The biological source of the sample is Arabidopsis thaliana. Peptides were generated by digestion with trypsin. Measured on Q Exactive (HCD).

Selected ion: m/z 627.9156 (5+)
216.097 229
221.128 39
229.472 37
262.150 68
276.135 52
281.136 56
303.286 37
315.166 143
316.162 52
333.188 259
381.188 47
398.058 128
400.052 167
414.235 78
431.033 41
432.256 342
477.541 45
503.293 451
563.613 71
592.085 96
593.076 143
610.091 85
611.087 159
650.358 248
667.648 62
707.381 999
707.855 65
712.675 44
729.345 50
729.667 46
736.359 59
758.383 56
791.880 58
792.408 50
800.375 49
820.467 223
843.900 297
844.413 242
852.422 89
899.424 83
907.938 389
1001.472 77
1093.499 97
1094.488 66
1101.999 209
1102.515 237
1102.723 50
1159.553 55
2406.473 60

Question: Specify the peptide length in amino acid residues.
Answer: Its length is 29 residues.

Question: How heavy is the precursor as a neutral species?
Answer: 3134.542 Da = 5 × (m/z − 1.00728).

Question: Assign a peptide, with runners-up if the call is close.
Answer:
#1 SQVVKEGYTIHGNTGDQWSDLLGFAVASR, 99%

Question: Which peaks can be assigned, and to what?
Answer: {"y2": 262.150, "y3": 333.188, "y4": 432.256, "y5": 503.293, "y6": 650.358, "y7": 707.381, "y8": 820.467, "b2": 216.097, "b3": 315.166, "b4": 414.235, "b16(2+)": 843.900, "b17(2+)": 907.938, "b18(3+)": 667.648, "b20(2+)": 1101.999, "y3-NH3": 316.162, "b17-NH3(2+)": 899.424, "b20-NH3(2+)": 1093.499, "int. GFA": 276.135}

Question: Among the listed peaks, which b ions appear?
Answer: b2, b3, b4, b16, b17, b18 and b20.